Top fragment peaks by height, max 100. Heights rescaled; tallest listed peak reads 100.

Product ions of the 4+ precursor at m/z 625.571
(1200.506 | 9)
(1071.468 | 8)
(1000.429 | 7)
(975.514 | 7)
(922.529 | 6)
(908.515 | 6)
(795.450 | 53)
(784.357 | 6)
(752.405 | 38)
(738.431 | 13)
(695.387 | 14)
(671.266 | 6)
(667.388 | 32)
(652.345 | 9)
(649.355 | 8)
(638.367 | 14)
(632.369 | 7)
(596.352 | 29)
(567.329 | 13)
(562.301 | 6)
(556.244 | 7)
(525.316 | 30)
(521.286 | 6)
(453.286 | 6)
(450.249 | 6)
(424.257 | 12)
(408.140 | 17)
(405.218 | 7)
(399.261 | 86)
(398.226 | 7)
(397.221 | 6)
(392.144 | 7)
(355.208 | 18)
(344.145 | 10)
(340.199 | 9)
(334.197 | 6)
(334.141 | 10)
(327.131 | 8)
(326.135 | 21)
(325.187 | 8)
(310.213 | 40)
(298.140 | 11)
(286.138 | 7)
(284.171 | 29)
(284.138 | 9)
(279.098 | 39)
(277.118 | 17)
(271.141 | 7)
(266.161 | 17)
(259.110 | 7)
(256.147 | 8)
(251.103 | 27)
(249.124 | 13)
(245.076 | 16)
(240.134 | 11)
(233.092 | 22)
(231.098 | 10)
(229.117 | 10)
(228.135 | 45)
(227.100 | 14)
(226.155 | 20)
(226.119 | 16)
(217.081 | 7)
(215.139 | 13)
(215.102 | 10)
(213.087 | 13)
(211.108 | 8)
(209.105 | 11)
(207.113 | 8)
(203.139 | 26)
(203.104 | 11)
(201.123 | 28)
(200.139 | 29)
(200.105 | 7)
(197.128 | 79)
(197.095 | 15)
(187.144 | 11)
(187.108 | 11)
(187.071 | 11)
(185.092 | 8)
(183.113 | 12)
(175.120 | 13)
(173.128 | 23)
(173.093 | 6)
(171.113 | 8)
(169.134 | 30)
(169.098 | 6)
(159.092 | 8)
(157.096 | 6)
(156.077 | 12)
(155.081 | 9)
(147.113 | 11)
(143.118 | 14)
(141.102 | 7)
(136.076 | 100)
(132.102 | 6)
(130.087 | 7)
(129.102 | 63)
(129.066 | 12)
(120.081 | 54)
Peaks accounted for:
147.113,y1 +K
284.171,y2 +H
355.208,y3 +A
525.316,y5 +GL
596.352,y6 +A
667.388,y7 +A
334.197,y7^2
738.431,y8 +A
795.450,y9 +G
398.226,y9^2
279.098,b2 +YD
408.140,b3 +E
129.102,y1-H2O
130.087,y1-NH3
266.161,y2-H2O
251.103,a2
200.105,int. GAA
228.135,int. IGG
271.141,int. GAAA
286.138,int. EGV
334.141,int. FEG
340.199,int. PKN
392.144,int. DEF
567.329,int. PKNIGG
120.081,Imm-F
136.076,Imm-Y
Peptide call: YDEFEGVPKNIGGAGGIGAAAGLAHK (90%)
Monoisotopic mass: 2498.2554 Da; Bond coverage: 10 of 25

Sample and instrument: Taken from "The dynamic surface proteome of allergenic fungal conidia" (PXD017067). The sample: organism: Alternaria alternata; material: resting conidia. Proteolysis: trypsin. The instrument was Q Exactive.